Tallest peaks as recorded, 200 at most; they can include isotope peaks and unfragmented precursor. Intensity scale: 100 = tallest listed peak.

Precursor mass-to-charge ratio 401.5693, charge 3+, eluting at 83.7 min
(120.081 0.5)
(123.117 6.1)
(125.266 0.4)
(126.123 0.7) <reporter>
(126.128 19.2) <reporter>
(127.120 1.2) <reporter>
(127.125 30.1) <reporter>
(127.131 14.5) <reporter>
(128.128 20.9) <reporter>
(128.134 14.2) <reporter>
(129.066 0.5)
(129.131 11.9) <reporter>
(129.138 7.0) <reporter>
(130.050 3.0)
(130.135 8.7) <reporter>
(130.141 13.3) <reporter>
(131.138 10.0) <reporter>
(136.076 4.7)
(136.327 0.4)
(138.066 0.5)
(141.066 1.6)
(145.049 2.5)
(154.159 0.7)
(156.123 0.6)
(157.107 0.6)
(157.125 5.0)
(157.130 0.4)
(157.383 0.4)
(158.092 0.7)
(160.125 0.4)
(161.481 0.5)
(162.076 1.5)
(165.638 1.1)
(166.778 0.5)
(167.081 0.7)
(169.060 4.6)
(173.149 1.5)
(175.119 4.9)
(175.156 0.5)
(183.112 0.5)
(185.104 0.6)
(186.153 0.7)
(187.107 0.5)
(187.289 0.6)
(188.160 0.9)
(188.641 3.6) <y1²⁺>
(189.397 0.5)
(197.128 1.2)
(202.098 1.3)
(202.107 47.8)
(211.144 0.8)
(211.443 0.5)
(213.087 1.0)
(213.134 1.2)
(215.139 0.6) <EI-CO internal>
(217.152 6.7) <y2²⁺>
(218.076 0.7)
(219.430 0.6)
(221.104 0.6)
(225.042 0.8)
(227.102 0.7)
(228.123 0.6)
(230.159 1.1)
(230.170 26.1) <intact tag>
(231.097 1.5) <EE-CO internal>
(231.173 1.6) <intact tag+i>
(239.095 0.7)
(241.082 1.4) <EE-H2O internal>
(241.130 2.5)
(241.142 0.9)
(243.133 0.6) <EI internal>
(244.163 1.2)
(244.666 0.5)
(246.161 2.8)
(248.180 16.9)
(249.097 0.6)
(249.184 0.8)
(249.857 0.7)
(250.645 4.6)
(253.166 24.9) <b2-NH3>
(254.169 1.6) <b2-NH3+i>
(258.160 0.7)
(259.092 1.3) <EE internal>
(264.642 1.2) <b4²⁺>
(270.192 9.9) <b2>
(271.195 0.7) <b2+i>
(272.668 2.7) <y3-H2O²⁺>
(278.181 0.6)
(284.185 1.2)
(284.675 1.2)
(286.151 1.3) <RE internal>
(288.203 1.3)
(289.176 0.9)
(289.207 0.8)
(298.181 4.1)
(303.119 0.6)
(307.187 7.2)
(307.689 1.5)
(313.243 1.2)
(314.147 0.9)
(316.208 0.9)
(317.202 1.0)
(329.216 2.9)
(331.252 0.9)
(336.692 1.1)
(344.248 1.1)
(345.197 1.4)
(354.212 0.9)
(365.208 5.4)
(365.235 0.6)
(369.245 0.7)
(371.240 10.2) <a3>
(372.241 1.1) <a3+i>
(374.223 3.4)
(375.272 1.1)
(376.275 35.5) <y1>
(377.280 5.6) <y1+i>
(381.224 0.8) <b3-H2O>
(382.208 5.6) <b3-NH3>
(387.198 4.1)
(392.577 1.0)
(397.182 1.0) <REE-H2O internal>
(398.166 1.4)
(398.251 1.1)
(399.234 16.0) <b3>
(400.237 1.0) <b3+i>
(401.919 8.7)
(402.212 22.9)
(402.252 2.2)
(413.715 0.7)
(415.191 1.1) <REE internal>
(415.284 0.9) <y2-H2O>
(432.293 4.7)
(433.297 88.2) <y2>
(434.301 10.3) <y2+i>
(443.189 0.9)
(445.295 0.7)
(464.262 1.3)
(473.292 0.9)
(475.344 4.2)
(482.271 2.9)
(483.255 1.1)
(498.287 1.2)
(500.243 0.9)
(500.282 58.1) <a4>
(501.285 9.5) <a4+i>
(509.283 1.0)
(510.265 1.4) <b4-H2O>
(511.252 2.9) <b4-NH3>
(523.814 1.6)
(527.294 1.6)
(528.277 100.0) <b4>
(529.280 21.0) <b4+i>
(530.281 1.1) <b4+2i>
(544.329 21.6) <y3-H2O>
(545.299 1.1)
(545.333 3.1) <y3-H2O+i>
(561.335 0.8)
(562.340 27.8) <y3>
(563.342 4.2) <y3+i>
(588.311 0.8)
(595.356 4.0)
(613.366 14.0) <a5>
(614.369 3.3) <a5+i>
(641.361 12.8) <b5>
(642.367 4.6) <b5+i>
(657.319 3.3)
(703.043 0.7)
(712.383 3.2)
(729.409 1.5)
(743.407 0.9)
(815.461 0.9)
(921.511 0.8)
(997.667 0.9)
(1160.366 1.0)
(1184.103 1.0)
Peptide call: LREEIEGK(tmt)
How sure: confident, 99%
Modified residues: a TMT 6/10/11-plex tag on K8
Monoisotopic mass: 1201.6869 Da
Precursor mass error: -0.7 ppm
Intensity explained: 72%
Bond coverage: 6 of 7
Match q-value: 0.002
Source protein: Periostin (POSTN, Q15063)
Protein's organism: Homo sapiens
Measured neutral mass: 1201.686 Da
Stretches of unproven order: L1-R2

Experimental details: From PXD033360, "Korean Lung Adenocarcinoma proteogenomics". Material from Homo sapiens was analysed. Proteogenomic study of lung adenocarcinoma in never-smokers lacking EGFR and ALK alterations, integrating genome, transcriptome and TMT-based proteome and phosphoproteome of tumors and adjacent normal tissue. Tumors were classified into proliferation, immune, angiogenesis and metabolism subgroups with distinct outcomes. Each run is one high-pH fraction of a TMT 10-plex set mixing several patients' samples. Recorded for this sample: material: lung tissue; clinical group: never-smoker lung adenocarcinoma without EGFR or ALK alteration; extract: tryptic peptides, high-pH reversed-phase fraction, global proteome; fraction: 7. Peptides were generated by digestion with trypsin. Which instrument and fragmentation? Q Exactive and HCD.